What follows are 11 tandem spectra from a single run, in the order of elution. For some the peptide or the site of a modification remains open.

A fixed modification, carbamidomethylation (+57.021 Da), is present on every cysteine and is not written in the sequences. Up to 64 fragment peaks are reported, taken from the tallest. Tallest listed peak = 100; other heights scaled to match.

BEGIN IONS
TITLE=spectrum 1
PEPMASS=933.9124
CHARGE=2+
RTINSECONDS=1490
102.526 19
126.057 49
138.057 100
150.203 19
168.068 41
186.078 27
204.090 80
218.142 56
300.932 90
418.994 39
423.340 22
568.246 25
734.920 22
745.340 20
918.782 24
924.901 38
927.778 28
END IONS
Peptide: no peptide assigned
Neutral mass: 1865.810 Da

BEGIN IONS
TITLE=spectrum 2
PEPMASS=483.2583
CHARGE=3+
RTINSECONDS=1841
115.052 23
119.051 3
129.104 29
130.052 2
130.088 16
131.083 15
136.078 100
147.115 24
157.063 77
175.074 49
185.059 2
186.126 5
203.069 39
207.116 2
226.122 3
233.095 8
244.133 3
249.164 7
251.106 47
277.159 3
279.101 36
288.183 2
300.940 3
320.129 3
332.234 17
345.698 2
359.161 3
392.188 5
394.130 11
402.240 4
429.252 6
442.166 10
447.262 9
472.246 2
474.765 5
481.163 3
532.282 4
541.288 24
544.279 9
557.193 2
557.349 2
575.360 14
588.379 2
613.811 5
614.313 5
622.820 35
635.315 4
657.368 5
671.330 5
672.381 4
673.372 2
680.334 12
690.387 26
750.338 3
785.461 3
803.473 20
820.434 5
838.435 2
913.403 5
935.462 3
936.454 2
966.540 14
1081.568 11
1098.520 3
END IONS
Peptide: no reliable match
Neutral mass: 1446.753 Da

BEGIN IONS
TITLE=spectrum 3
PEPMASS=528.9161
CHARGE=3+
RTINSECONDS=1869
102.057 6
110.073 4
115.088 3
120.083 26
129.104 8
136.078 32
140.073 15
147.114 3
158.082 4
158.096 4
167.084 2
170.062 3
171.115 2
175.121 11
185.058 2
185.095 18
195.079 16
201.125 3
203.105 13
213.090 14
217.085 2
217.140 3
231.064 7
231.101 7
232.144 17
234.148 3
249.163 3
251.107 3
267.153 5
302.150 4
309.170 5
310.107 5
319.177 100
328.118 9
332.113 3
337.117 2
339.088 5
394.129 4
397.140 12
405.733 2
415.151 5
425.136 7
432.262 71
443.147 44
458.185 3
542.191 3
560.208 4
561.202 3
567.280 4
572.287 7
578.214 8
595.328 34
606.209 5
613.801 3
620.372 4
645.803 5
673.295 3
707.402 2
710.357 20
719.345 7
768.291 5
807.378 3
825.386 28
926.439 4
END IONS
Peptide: unassigned
Neutral mass: 1583.726 Da

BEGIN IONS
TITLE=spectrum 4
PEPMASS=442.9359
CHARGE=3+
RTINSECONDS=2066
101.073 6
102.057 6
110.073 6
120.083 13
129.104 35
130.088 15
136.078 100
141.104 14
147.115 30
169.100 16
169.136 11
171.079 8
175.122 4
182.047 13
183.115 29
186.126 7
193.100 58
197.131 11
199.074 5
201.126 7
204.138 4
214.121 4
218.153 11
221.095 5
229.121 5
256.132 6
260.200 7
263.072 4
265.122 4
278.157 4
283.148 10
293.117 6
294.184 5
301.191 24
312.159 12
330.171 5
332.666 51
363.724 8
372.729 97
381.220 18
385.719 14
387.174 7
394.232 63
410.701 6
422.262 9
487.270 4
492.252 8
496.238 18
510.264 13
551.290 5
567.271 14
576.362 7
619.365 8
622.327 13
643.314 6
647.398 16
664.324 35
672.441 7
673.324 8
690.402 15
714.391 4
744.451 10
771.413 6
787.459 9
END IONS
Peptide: QKQAAQAELVLK
P(correct): 35%
Neutral mass: 1325.786 Da
Annotation:
101.073	a1
130.088	y1-NH3
147.115	y1
260.200	y2
510.264	b5-NH3
672.441	y6

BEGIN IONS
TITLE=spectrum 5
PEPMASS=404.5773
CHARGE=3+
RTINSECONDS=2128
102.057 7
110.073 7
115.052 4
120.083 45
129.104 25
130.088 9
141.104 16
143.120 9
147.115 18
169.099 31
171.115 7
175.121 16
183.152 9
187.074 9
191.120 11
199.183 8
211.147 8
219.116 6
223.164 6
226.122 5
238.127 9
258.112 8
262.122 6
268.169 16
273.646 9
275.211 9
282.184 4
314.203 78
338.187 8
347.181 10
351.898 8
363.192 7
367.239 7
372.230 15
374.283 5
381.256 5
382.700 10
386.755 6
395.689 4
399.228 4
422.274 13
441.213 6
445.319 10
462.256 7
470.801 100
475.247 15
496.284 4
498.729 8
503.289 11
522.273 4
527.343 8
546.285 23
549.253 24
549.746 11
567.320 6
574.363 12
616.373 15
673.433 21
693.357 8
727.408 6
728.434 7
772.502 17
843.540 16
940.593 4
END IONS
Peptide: IGEAILKDPQK
P(correct): 30%
Neutral mass: 1210.710 Da
Annotation:
130.088	y1-NH3
143.120	a2
147.115	y1
171.115	b2
372.230	y3
728.434	y6

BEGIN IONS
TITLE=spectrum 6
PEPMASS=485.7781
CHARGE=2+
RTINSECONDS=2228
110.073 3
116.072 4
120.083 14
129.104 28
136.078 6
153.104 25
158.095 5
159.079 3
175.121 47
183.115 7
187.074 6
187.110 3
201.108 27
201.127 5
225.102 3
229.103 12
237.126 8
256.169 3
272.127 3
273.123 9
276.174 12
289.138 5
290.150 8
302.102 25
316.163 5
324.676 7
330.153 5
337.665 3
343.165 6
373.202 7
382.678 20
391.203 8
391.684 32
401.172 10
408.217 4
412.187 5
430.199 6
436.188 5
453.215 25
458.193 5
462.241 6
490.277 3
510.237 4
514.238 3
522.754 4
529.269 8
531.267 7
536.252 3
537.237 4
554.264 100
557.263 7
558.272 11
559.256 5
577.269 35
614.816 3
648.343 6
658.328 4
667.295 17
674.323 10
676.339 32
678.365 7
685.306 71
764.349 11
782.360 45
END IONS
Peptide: unassigned
Neutral mass: 969.542 Da

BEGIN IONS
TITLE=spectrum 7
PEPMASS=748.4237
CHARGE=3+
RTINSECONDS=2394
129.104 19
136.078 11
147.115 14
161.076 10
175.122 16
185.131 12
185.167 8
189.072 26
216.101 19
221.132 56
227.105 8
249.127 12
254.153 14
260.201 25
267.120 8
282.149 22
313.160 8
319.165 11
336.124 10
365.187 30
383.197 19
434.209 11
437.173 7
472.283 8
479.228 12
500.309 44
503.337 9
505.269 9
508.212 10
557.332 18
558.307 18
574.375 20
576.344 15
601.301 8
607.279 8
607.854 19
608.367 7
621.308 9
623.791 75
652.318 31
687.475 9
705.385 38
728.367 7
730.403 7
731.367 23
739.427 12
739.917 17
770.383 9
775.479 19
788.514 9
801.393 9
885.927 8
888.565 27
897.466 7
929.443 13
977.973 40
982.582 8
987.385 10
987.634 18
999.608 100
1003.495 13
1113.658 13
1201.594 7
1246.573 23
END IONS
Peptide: no reliable match
Neutral mass: 2242.249 Da

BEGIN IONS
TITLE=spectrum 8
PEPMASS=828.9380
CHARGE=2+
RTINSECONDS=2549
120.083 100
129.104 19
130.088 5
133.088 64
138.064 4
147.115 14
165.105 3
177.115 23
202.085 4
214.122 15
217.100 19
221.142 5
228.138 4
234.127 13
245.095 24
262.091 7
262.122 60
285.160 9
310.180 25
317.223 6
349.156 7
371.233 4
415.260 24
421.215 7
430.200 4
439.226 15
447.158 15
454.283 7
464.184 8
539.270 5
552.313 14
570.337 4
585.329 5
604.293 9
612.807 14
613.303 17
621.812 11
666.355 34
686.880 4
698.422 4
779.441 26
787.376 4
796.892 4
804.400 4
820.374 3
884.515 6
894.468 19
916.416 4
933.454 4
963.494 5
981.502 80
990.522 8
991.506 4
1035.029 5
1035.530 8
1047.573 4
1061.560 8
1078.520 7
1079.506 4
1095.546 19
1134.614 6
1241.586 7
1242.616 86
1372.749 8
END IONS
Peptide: not identified
Neutral mass: 1655.861 Da

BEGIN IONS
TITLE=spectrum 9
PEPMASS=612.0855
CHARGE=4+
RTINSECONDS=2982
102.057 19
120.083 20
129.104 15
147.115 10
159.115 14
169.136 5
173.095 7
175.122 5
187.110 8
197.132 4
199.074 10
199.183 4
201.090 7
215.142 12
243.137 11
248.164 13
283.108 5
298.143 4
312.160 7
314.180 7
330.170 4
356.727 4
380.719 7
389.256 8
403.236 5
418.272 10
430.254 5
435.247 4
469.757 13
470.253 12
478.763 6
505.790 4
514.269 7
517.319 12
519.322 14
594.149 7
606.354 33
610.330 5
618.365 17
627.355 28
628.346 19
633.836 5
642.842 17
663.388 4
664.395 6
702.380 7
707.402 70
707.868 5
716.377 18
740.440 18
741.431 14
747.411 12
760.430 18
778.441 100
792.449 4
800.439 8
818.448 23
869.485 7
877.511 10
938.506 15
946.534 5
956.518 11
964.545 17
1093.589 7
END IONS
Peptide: ELSIKDGHLYQFPVAETQTLR
P(correct): 99%
Error: +17.5 ppm; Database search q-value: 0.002; Neutral mass: 2444.313 Da; Order not shown by the fragments: E1-L2, I4-Q11, P13-V14, T19-L20
Annotation:
102.057	a1
120.083	imm(F)
175.122	y1
215.142	a2
243.137	b2
312.160	b3-H2O
330.170	b3
389.256	y3
517.319	y4
618.365	y5
633.836	b11-H2O²⁺
642.842	b11²⁺
707.868	b12-NH3²⁺
716.377	b12²⁺
747.411	y6
800.439	y7-H2O
818.448	y7
1093.589	y19-NH3²⁺
Probable co-eluting peptide: ANKAELIESVATSTGLTK, charge 3, m/z 611.68; its peaks: y1 147.115, y2 248.164, y4 418.272, b5 514.269, y5 519.322, y6 606.354, b6 627.355, y7 707.402, b7 740.440, y8 778.441, b8 869.485, y9 877.511, b9 956.518, y10 964.545

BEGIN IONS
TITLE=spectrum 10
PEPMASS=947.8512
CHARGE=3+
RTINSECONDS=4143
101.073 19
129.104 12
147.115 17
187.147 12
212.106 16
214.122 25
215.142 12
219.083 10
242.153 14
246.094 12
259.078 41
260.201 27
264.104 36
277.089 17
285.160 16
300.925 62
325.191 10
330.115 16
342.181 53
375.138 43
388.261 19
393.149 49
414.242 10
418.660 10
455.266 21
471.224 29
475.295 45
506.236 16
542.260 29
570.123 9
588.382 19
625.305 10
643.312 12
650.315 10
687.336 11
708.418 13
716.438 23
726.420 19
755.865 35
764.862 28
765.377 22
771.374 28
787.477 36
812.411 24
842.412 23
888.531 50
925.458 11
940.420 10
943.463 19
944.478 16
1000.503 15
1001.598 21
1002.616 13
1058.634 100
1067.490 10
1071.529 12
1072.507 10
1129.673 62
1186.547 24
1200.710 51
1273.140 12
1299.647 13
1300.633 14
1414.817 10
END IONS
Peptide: not identified
Neutral mass: 2840.532 Da

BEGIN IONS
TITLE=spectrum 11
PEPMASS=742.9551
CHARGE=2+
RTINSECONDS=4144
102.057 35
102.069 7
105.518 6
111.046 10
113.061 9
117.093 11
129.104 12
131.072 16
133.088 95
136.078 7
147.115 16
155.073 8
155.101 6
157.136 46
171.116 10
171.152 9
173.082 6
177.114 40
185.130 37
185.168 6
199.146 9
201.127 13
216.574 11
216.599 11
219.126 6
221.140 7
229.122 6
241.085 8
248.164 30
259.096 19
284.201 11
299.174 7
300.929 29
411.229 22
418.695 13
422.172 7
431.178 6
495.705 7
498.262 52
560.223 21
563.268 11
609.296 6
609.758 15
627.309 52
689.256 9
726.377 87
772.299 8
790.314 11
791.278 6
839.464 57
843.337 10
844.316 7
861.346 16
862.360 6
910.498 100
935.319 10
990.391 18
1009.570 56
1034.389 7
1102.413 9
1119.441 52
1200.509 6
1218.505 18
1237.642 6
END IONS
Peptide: unidentified
Neutral mass: 1483.896 Da

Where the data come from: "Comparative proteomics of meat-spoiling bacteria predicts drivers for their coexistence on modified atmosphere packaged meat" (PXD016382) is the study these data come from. The sample: material: bacterial cells; medium: meat simulation medium; time: exponential growth phase. Digested with trypsin. MS2 spectra: HCD, acquired on Q Exactive HF-X.